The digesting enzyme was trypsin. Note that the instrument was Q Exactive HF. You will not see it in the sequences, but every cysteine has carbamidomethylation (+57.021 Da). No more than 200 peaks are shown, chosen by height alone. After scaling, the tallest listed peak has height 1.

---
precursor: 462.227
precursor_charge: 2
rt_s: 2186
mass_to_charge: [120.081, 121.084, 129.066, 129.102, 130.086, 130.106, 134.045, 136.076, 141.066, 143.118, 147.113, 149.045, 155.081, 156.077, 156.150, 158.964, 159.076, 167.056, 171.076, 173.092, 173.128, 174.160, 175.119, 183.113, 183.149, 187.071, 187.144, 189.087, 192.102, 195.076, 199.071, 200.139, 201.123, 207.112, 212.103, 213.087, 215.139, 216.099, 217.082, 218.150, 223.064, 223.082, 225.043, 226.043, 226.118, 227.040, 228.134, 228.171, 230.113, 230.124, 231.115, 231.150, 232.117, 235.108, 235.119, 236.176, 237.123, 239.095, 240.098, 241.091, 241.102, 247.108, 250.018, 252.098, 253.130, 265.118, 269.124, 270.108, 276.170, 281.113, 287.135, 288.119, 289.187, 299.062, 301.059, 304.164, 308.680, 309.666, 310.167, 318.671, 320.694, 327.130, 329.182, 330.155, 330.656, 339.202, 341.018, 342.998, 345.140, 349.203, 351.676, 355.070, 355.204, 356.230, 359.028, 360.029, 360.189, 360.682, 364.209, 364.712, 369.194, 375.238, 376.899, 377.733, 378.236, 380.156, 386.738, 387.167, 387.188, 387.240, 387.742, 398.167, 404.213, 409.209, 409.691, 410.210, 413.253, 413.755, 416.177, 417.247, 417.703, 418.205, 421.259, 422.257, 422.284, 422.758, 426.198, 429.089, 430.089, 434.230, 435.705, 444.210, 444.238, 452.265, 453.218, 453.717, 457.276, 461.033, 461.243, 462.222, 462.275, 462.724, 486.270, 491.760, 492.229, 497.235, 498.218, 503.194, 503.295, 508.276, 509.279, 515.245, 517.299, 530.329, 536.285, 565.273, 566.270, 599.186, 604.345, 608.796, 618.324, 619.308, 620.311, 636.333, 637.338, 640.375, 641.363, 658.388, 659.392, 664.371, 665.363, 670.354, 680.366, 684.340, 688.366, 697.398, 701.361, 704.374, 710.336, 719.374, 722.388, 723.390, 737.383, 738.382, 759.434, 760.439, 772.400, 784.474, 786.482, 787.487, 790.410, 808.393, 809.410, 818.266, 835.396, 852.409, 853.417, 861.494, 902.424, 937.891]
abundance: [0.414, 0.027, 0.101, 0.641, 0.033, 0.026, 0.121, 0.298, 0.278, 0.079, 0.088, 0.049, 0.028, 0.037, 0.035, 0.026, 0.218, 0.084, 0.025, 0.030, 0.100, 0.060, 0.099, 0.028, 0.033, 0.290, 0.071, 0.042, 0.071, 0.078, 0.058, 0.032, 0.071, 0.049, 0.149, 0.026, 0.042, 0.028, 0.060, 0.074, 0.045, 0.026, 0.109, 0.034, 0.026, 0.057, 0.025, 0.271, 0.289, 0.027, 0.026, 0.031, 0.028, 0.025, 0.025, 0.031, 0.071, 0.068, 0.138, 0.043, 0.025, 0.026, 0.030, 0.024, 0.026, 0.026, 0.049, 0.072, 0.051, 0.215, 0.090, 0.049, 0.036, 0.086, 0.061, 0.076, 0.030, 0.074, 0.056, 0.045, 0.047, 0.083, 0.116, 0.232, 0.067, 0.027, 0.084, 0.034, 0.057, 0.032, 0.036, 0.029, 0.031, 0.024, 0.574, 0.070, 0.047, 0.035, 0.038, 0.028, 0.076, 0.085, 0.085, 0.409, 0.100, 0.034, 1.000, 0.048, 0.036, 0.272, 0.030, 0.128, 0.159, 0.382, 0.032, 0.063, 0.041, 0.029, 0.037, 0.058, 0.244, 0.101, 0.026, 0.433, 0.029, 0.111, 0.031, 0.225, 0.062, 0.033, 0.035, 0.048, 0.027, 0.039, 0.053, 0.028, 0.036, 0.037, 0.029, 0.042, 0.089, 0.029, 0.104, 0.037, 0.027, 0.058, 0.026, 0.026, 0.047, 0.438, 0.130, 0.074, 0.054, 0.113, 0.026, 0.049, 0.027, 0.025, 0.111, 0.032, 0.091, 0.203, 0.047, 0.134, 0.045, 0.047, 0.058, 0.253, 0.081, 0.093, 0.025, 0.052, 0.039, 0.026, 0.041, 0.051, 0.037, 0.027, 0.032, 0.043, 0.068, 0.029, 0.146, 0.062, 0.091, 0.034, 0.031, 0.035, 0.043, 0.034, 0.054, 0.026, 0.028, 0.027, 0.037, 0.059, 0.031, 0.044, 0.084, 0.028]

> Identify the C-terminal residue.
D (aspartate).

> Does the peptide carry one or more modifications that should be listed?
Modifications to report: none.

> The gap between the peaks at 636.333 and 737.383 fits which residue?
The spacing comes out at 101.050. That corresponds to threonine (T), residue mass 101.048.

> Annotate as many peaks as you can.
ion	m/z
immonium F	120.081
immonium F M+1	121.084
y(1)	134.045
a(2)	159.076
b(2)	187.071
b(3)-H2O	270.108
y(2)	281.113
b(3)	288.119
y(5)-H2O(2+)	309.666
y(5)-H2O(2+) M+1	310.167
y(5)(2+)	318.671
int DTQ-H2O	327.130
int TQV	329.182
int DTQ	345.140
int QVK	356.230
y(6)-H2O(2+)	360.189
y(6)-NH3(2+)	360.682
y(6)(2+)	369.194
int VKF	375.238
b(4)-H2O	398.167
y(3)	409.209
y(3) M+1	410.210
b(4)	416.177
y(7)-H2O(2+)	417.703
y(7)-H2O(2+) M+1	418.205
int DTQV	444.210
precursor-H2O(2+)	453.218
precursor-H2O(2+) M+1	453.717
int TQVK	457.276
b(5)-H2O	497.235
b(5)-NH3	498.218
int QVKF	503.295
y(4)	508.276
y(4) M+1	509.279
b(5)	515.245
y(5)-H2O	618.324
y(5)-NH3	619.308
y(5)-NH3 M+1	620.311
y(5)	636.333
y(5) M+1	637.338
y(6)-H2O	719.374
y(6)	737.383
y(6) M+1	738.382
b(7)-H2O	772.400
b(7)	790.410
y(7)	852.409
y(7) M+1	853.417

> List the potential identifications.
ADTQVKFD (confidence 99%)

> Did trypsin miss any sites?
The missed-cleavage count is 1, with no cut after K6.

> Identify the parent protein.
D-lactate dehydrogenase (P26298, Lactiplantibacillus pentosus), residues 325 to 332; number of other genes with the same peptide: 2.